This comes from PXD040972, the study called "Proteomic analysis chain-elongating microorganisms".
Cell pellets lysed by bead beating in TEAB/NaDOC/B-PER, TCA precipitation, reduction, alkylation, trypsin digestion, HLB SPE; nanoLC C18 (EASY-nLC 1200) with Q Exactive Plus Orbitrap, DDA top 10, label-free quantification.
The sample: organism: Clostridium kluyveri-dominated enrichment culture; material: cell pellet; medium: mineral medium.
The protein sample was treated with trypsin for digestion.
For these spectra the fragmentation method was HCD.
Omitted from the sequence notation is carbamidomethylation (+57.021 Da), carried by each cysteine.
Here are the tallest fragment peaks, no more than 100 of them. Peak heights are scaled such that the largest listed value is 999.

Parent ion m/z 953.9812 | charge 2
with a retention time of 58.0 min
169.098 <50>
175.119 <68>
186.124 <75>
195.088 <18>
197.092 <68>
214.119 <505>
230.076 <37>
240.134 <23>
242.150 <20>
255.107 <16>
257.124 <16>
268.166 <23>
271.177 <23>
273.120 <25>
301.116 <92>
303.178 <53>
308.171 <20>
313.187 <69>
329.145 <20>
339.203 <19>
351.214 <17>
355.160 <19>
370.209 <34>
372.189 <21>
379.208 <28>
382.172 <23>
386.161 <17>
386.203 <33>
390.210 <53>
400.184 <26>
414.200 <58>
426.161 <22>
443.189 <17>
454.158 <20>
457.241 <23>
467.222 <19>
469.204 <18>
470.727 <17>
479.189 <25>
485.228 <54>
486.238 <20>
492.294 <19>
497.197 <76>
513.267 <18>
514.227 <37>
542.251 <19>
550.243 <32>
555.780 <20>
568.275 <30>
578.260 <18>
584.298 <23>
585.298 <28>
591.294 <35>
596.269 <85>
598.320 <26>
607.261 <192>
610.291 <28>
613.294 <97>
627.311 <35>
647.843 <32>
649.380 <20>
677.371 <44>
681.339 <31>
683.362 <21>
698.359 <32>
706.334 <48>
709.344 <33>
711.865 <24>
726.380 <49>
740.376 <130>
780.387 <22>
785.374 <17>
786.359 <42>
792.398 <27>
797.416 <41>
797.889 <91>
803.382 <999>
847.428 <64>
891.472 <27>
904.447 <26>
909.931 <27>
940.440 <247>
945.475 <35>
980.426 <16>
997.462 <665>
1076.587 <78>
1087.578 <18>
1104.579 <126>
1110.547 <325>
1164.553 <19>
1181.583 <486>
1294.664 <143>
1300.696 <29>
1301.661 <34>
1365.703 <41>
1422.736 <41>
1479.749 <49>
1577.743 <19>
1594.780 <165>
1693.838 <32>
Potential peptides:
1) VNVN(deam)GGAIALGHPVGCSGAR (0.99)
Calculated monoisotopic mass: 1905.9479 Da
Share of listed intensity explained: 84%
Cleavages seen: 18 of 19
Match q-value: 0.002
Precursor neutral mass: 1905.948 Da
Peak identities: 175.119 -> y1, 303.178 -> y3, 390.210 -> y4, 550.243 -> y5, 607.261 -> y6, 706.334 -> y7, 803.382 -> y8, 940.440 -> y9, 997.462 -> y10, 1110.547 -> y11, 555.780 -> y11^2, 1181.583 -> y12, 591.294 -> y12^2, 1294.664 -> y13, 647.843 -> y13^2, 1365.703 -> y14, 683.362 -> y14^2, 1422.736 -> y15, 711.865 -> y15^2, 1479.749 -> y16, 740.376 -> y16^2, 1594.780 -> y17, 797.889 -> y17^2, 1693.838 -> y18, 847.428 -> y18^2, 904.447 -> y19^2, 214.119 -> b2, 313.187 -> b3, 485.228 -> b5, 542.251 -> b6, 613.294 -> b7, 726.380 -> b8, 797.416 -> b9, 1104.579 -> b12, 1300.696 -> b14, 785.374 -> y8-H2O, 786.359 -> y8-NH3, 980.426 -> y10-NH3, 1164.553 -> y12-NH3, 1577.743 -> y17-NH3, 197.092 -> b2-NH3, 467.222 -> b5-H2O, 596.269 -> b7-NH3, 709.344 -> b8-NH3, 780.387 -> b9-NH3, 186.124 -> a2, 457.241 -> a5, 585.298 -> a7, 1076.587 -> a12, 945.475 -> parent-NH3^2, 195.088 -> int GH, 230.076 -> int N(deam)GG, 242.150 -> int GAI, 301.116 -> int N(deam)GGA, 308.171 -> int LGH, 329.145 -> int NVN(deam), 379.208 -> int ALGH